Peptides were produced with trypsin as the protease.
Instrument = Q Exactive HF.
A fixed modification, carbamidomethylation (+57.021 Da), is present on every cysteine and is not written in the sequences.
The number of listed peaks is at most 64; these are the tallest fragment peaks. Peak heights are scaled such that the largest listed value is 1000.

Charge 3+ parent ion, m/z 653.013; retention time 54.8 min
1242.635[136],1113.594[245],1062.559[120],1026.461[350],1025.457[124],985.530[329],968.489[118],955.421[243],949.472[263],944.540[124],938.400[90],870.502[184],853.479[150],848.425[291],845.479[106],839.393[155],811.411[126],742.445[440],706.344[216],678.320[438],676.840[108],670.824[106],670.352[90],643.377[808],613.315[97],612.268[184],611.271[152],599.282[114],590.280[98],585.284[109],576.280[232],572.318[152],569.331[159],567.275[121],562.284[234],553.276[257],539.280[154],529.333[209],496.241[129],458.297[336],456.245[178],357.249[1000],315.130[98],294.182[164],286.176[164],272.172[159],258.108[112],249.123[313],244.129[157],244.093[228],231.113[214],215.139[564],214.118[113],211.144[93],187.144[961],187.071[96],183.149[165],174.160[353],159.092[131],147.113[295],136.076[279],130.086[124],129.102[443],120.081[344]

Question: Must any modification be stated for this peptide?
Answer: No modifications to list.

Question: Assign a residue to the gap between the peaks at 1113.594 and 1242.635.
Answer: The separation is 129.041, consistent with glutamate (E) at residue mass 129.043.

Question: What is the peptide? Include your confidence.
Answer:
1) TLATSLQEGADQVNATPLK (99%)

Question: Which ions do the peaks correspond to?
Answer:
y1-H2O 129.102
y1-NH3 130.086
y1 147.113
int. PL-CO 183.149
int. EG 187.071
a2 187.144
int. PL 211.144
int. VN 214.118
b2 215.139
int. DQ 244.093
int. QE 258.108
b3 286.176
int. QEG 315.130
y3 357.249
b5-H2O 456.245
y4 458.297
y5 529.333
b6-H2O 569.331
y6 643.377
y13-H2O^2 676.840
y7 742.445
y8-NH3 853.479
y8 870.502
y9 985.530
y11 1113.594
y12 1242.635

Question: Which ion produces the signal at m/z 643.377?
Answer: m/z 643.377 = y6; the last 6 residues (NATPLK), charge 1+.

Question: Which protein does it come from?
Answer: YhgE/Pip family protein (OOJ94_12055, A0AAX6LGA0, Lactiplantibacillus pentosus), residues 1199 to 1217 (shared; other genes: 9).

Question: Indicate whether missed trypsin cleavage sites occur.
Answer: None.

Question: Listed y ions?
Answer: y1, y3, y4, y5, y6, y7, y8, y9, y11 and y12.